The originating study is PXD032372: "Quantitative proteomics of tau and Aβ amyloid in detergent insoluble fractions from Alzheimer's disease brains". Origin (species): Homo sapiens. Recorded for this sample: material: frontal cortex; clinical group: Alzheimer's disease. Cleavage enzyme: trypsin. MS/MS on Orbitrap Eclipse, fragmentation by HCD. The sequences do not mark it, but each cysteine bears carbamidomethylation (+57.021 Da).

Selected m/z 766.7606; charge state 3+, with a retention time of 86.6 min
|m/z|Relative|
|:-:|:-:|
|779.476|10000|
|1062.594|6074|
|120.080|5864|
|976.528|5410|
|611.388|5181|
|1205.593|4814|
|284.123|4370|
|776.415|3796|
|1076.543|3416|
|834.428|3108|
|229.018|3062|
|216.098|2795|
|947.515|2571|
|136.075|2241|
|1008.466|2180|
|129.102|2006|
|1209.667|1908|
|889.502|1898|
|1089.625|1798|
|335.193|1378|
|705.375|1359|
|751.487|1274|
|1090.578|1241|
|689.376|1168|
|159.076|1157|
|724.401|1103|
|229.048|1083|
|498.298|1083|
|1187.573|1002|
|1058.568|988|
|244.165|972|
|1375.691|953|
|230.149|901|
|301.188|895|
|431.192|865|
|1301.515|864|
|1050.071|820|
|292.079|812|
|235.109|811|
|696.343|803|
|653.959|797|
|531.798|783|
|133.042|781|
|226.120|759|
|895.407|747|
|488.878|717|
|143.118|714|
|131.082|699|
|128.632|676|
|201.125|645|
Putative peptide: RIVELPAPADFLSLSSETKPK
Posterior probability: 99%
PTMs: none
Chemical formula: C104H172N26O32
Precursor mass error: -1.4 ppm
Share of listed intensity explained: 55%
Bond coverage: 10 of 20
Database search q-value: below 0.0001
Protein's organism: Homo sapiens
Neutral mass: 2297.260 Da
Residues whose order the peaks leave open: R1-E4, P6-A7, P8-D10, S16-K19, P20-K21
Ions assigned:
F immonium: 120.080
y1-18: 129.102
int. LS: 201.125
int. TK: 230.149
y2: 244.165
int. PAD: 284.123
int. PADF: 431.192
b4: 498.298
b10^2: 531.798
b5: 611.388
y6: 689.376
a7: 751.487
y7: 776.415
b7: 779.476
y8: 889.502
y9: 976.528
b10: 1062.594
y10: 1089.625
b11: 1209.667
Probable second peptide in the scan: SAGLEEIEQELTSK, 2+, precursor 767.39. Ions: b2 159.076, b3 216.098, y3 335.193, y6 705.375, y9 1076.543, y10 1205.593, y12 1375.691